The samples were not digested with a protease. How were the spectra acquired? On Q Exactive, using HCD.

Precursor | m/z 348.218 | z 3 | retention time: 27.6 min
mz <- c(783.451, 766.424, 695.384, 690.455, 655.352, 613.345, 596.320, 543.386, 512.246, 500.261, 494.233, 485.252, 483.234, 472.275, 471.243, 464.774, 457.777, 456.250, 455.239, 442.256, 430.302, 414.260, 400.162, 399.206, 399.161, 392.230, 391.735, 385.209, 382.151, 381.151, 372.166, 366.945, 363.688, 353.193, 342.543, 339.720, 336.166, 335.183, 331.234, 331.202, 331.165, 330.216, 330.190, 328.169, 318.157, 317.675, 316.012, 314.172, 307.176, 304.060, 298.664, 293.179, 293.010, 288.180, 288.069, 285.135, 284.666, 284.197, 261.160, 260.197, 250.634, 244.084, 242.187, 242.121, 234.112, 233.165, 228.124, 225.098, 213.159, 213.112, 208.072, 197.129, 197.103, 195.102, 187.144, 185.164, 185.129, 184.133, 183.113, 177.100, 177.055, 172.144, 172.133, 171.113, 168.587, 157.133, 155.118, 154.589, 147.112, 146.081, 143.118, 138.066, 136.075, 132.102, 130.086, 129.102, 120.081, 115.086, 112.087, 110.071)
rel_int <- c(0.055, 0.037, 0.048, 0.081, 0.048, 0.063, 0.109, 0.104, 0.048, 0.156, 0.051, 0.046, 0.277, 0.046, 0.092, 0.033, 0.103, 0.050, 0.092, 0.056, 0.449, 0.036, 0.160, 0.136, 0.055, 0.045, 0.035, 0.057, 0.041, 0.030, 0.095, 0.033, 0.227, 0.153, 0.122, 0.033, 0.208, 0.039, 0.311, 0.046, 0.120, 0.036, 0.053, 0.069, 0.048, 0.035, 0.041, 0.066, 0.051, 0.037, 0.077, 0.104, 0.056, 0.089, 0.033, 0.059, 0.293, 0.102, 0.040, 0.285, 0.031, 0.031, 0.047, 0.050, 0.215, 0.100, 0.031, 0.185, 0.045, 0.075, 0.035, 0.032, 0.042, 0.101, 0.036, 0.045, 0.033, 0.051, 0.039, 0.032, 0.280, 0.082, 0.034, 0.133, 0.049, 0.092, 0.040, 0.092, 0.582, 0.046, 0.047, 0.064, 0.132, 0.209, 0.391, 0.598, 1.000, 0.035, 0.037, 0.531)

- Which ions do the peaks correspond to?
  110.071 imm(H), 120.081 imm(F), 129.102 y_1-18, 130.086 y_1-17, 143.118 internal VA-28, 147.112 y_1, 157.133 internal AL-28, 168.587 b_3-17(2+), 171.113 internal VA, 177.100 b_3(2+), 185.129 internal AL, 185.164 internal IV-28, 197.103 internal SH-28, 213.159 internal IV, 225.098 internal SH, 233.165 internal FI-28, 242.121 b_4-17(2+), 242.187 y_2-18, 250.634 b_4(2+), 260.197 y_2, 261.160 internal FI, 284.197 internal IVA, 285.135 internal HF, 298.664 b_5-17(2+), 307.176 b_5(2+), 331.234 y_3, 335.183 b_3-18, 336.166 b_3-17, 342.543 precursor-17(3+), 353.193 b_3, 372.166 internal SHF, 392.230 b_7(2+), 414.260 y_7(2+), 430.302 y_4, 457.777 y_8(2+), 483.234 b_4-17, 485.252 internal SHFI, 500.261 b_4, 543.386 y_5, 596.320 b_5-17, 613.345 b_5, 690.455 y_6, 695.384 b_6-17, 766.424 b_7-17, 783.451 b_7

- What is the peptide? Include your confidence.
  1. KSHFIVALK - 99%

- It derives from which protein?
  Aurora kinase B (AURKB, Q96GD4), residues 98 to 106.